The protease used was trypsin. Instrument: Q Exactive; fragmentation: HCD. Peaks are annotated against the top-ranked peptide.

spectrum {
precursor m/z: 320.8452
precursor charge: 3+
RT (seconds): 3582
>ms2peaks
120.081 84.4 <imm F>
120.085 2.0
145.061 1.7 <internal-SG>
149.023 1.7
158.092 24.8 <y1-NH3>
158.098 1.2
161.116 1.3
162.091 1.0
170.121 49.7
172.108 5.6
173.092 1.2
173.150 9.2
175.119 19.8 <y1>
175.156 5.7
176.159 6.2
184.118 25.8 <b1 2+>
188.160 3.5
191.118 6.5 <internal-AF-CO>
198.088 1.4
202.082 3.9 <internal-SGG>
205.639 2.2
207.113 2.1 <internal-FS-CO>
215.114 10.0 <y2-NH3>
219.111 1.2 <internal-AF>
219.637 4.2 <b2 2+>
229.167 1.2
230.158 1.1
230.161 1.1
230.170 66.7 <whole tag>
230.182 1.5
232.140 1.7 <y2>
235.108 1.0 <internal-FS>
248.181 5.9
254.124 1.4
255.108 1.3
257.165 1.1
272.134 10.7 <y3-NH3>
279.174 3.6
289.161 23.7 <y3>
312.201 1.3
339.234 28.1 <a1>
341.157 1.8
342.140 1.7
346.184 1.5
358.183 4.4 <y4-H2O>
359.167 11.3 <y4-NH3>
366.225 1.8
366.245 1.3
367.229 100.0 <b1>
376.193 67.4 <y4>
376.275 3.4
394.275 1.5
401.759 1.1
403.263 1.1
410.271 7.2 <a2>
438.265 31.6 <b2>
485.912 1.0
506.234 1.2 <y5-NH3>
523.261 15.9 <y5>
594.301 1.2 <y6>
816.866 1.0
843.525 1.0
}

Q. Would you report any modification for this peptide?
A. Yes, a TMT 6/10/11-plex tag on the N-terminus.

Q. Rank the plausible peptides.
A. [TMT6plex]-HAFSGGR
Confidence: 0.99
Not ruled out: none

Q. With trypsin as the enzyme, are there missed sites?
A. No site was missed.

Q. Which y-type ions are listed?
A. y1, y2, y3, y4, y5 and y6.